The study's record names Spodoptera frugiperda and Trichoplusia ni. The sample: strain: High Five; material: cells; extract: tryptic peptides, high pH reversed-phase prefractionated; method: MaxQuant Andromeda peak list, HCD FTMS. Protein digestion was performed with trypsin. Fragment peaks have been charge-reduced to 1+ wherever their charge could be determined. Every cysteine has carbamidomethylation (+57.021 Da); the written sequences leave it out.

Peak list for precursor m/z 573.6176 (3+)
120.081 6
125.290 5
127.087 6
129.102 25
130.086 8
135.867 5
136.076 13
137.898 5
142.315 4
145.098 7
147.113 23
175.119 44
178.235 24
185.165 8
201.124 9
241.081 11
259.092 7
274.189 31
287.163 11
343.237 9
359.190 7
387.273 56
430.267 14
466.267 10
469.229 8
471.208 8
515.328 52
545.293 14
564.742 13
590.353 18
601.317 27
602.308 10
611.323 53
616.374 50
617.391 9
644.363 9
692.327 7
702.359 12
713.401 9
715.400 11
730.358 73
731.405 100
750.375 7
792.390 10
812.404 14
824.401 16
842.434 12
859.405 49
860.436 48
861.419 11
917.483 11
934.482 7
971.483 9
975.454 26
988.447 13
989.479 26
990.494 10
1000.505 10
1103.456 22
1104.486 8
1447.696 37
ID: AMRELEEEDTQLVR
Estimated confidence: 99%
Lower-ranked matches: nothing close
Formula: C70H119N21O27S | Theoretical neutral mass: 1717.8305 Da | Precursor error: +0.3 ppm | Explained intensity: 58% | Cleavages seen: 11 of 13 | Protein match: Manganese-transporting ATPase 13A1 (LOC113501493, A0A7E5WCL3) | Position in protein: 886-899 | Residues whose order the peaks leave open: M2-R3, E4-L5
Peak identities: {"y1": 175.12, "internal EE-H2O": 241.08, "internal EE": 259.09, "y2": 274.19, "b3": 359.19, "y3": 387.27, "b4-NH3": 471.21, "y4": 515.33, "b5": 601.32, "y5": 616.37, "a6": 702.36, "y6-H2O": 713.40, "b6": 730.36, "y6": 731.41, "y12-NH3^2": 750.38, "y13^2": 824.40, "y7-H2O": 842.43, "b7": 859.41, "y7": 860.44, "y8-H2O": 971.48, "b8": 988.45, "y8": 989.48, "b9": 1103.46}